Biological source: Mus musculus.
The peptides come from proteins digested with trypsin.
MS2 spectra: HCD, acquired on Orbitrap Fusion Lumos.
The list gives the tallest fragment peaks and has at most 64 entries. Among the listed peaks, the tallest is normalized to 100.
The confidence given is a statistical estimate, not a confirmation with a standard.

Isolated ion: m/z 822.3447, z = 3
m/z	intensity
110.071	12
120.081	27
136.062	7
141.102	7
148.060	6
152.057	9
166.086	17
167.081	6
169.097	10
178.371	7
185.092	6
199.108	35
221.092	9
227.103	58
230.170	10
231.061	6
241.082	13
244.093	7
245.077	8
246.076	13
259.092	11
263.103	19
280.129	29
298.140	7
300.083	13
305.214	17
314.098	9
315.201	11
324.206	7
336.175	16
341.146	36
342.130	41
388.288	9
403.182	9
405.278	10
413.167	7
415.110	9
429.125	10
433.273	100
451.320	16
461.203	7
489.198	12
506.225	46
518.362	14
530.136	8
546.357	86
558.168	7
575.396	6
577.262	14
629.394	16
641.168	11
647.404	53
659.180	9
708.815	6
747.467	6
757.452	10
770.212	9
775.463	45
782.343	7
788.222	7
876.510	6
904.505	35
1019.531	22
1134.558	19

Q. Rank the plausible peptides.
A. (tmtpro)-QITQEDDDS(ph)DEEVAPENF
Assignment confidence: 99%

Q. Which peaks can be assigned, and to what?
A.
y1: 166.086
y2: 280.129
y4: 506.225
y5: 577.262
b1: 433.273
b2: 546.357
b3: 647.404
b4: 775.463
b5: 904.505
b6: 1019.531
b7: 1134.558
y2-NH3: 263.103
y4-NH3: 489.198
b3-H2O: 629.394
b4-H2O: 757.452
a1: 405.278
a2: 518.362
a4: 747.467
a5: 876.510
int. AP-CO: 141.102
int. AP: 169.097
int. PE-CO: 199.108
int. PE: 227.103
int. DD: 231.061
int. EE-H2O: 241.082
int. EN: 244.093
int. ED: 245.077
int. EE: 259.092
int. APE: 298.140
int. PEN: 341.146
immonium F: 120.081
intact tag: 305.214

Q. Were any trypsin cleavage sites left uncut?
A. Count: 0.

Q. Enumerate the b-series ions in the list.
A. b1, b2, b3, b4, b5, b6 and b7.